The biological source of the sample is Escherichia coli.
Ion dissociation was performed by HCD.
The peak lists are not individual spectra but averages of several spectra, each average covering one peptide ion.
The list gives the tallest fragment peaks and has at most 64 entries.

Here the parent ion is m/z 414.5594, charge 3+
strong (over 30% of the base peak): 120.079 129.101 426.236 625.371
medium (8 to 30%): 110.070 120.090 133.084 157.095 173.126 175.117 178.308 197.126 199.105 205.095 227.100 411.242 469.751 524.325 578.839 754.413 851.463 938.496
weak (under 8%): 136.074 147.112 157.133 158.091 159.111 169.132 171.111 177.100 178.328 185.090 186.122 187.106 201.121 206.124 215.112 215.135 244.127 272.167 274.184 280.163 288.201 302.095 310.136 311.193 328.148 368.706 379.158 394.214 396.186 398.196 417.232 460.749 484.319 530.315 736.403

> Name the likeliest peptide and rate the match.
FGVSPETIHVR
Probability: 0.99
Competing matches: none

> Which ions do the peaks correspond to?
110.070: imm(H)
120.079: imm(F)
129.101: int. GV-CO
157.095: int. GV
158.091: y1-NH3
159.111: int. VS-CO
175.117: y1
177.100: a2
185.090: int. SP
187.106: int. VS
197.126: int. TI-H2O
199.105: int. PE-CO
205.095: b2
206.124: y3^2
215.135: int. TI
227.100: int. PE
244.127: int. GVS
274.184: y2
310.136: int. PET-H2O
328.148: int. PET
368.706: y6-H2O^2
394.214: y3-NH3
411.242: y3
417.232: y7-H2O^2
426.236: y7^2
460.749: y8-H2O^2
469.751: y8^2
524.325: y4
625.371: y5
736.403: y6-H2O
754.413: y6
851.463: y7
938.496: y8

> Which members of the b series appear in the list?
b2.